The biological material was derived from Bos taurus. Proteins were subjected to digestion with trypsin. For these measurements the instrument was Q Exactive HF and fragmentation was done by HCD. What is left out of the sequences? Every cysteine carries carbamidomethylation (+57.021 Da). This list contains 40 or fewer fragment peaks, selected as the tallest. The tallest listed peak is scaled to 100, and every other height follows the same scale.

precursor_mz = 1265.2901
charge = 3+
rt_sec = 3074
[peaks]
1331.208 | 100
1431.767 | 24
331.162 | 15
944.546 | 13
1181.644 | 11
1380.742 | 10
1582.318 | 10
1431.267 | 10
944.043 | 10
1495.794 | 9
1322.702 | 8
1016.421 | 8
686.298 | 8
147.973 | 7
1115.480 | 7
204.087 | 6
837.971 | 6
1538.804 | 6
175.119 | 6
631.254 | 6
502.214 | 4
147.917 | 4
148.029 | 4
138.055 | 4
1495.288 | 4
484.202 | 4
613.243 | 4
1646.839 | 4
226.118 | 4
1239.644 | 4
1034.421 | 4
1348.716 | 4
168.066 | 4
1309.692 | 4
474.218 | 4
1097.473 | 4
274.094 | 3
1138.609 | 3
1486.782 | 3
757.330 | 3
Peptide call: TDN[Deamidated]GLESSQTVPSDSTATDIVGLRPGTSYQVAVSALR
Conf.: favoured, 80%
Explained peaks: y1 175.119 | a5 474.218 | b5-H2O 484.202 | b5 502.214 | b6-H2O 613.243 | b6 631.254 | y16++ 837.971 | y18++ 944.043 | y18++ isotope 944.546 | b10-H2O 1016.421 | b10 1034.421 | b11-H2O 1115.480 | y23++ 1181.644 | y26-NH3++ 1322.702 | y26++ 1331.208 | y13 1348.716 | y27++ 1380.742 | y28++ 1431.267 | y28++ isotope 1431.767 | y29-NH3++ 1486.782 | y29++ 1495.288 | y29++ isotope 1495.794 | y30++ 1538.804 | y31++ 1582.318 | y32++ 1646.839